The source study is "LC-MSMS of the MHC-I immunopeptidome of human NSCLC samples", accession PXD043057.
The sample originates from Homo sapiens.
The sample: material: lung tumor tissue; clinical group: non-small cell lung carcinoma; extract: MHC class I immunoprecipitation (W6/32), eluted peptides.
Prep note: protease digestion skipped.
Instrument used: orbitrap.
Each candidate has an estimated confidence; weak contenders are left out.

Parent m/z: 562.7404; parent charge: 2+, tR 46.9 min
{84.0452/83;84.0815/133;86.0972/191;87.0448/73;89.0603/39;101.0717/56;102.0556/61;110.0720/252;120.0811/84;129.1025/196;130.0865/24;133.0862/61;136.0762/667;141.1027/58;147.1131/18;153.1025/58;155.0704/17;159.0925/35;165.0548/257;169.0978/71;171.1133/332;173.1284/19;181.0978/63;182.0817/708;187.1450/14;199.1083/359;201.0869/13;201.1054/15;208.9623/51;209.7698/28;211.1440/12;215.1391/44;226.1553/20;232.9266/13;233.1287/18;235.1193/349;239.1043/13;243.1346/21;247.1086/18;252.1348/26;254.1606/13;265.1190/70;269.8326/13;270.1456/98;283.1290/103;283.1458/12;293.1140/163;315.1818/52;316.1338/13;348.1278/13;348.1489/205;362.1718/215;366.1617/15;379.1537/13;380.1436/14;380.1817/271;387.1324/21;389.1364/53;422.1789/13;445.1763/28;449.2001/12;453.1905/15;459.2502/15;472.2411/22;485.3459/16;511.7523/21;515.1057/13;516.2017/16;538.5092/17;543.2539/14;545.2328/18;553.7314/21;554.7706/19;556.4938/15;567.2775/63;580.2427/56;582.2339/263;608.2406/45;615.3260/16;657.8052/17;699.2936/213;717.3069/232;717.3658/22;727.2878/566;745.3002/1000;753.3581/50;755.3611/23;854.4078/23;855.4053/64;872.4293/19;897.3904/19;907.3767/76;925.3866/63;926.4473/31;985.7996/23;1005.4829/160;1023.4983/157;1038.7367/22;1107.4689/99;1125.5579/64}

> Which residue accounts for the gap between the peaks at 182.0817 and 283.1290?
The observed gap, 101.0473, agrees with the residue mass of threonine (T), 101.0477.

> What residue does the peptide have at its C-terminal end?
That is tyrosine (Y).

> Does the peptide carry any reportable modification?
No, there is none to report.

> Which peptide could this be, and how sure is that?
HPMSEYPTY, 99%

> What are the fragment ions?
imm. E-H2O at 84.0452 | imm. E at 102.0556 | imm. H at 110.0720 | imm. Y at 136.0762 | y1 at 182.0817 | b2 at 235.1193 | y2-H2O at 265.1190 | y2 at 283.1290 | internal EY at 293.1140 | internal PMS at 316.1338 | b3-H2O at 348.1489 | y3-H2O at 362.1718 | b3 at 366.1617 | internal SEY at 380.1436 | y3 at 380.1817 | internal PMSE at 445.1763 | b4 at 453.1905 | parent-H2O^2 at 553.7314 | b5 at 582.2339 | internal PMSEY at 608.2406 | a6 at 717.3069 | b6-H2O at 727.2878 | b6 at 745.3002 | b8-H2O at 925.3866
Probable co-eluting peptide: TPATWKQEY, charge 2, m/z 562.28; its peaks: b2 at 199.1083 | b3 at 270.1456 | y4 at 567.2775 | y5 at 753.3581 | y6 at 854.4078